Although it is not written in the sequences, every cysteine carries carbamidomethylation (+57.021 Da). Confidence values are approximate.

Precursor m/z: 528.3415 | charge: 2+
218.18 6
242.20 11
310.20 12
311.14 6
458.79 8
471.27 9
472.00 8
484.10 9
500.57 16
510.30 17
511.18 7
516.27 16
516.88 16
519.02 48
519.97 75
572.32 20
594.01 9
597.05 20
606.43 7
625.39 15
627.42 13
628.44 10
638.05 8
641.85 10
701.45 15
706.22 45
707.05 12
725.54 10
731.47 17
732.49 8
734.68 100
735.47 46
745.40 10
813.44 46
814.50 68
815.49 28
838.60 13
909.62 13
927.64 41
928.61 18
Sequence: KLIEQLIAK
Probability: 99%
Modifications: none
Elemental formula: C49H90N12O13
Precursor mass error: -6.2 ppm
Cleavages seen: 7 of 8
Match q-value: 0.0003
Protein: Uncharacterized protein (CHLRE_02g099300v5, A0A2K3E268)
Assigned peaks: y(7) (814.50) | prec-18^2+ (519.02) | y(8) (927.64) | y(7) 13C (815.49) | y(5) (572.32) | y(8) 13C (928.61) | y(6) (701.45) | b(8) (909.62) | b(7) (838.60) | b(2) (242.20) | b(6) (725.54) | y(2) (218.18)

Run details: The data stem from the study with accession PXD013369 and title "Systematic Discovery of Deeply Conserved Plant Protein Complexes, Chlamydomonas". Organism: Chlamydomonas reinhardtii. Digest: trypsin. Fragment masses are of low resolution, good to about 0.5 m/z.